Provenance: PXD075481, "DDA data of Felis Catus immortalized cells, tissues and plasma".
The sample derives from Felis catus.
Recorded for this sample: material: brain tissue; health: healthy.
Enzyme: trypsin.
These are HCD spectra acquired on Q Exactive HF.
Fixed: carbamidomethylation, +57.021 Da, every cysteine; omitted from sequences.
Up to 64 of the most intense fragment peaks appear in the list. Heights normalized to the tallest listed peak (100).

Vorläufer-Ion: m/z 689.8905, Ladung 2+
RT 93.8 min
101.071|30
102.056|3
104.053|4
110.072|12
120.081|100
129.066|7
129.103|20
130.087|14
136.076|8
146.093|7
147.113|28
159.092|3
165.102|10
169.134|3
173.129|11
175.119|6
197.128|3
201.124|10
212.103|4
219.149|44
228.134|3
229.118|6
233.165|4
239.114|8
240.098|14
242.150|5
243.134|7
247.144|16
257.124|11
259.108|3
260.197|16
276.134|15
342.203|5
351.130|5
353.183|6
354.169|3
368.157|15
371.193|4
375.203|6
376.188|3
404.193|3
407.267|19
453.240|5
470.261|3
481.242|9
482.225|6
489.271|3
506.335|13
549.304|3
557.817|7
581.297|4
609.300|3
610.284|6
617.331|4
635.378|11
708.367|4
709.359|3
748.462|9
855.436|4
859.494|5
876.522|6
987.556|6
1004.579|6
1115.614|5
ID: VFQQQLEVFLK [99%]
Chemical formula: C66H103N15O17; Theoretical neutral mass: 1377.7656 Da; Error: +0.6 ppm; Share of listed intensity explained: 71%; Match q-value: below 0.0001; Source protein: Betaine--homocysteine S-methyltransferase 1 (BHMT, A0ABI7YFE4); Location: 140-150; Species: Felis catus; Precursor neutral mass: 1377.766 Da; Order not shown by the fragments: V1-F2
Peak assignments: 101.071 = imm. Q; 102.056 = imm. E; 120.081 = imm. F; 129.103 = y1-H2O; 130.087 = y1-NH3; 147.113 = y1; 201.124 = EV-CO internal; 219.149 = a2; 229.118 = EV internal; 242.150 = QL internal; 243.134 = LE internal; 247.144 = b2; 257.124 = QQ internal; 260.197 = y2; 276.134 = FQ internal; 342.203 = LEV internal; 353.183 = QLE-H2O internal; 371.193 = QLE internal; 375.203 = b3; 376.188 = EVF internal; 404.193 = FQQ internal; 407.267 = y3; 470.261 = QLEV internal; 489.271 = LEVF internal; 506.335 = y4; 557.817 = y9-H2O 2+; 635.378 = y5; 748.462 = y6; 855.436 = b7-H2O; 859.494 = y7-NH3; 876.522 = y7; 987.556 = y8-NH3; 1004.579 = y8; 1115.614 = y9-NH3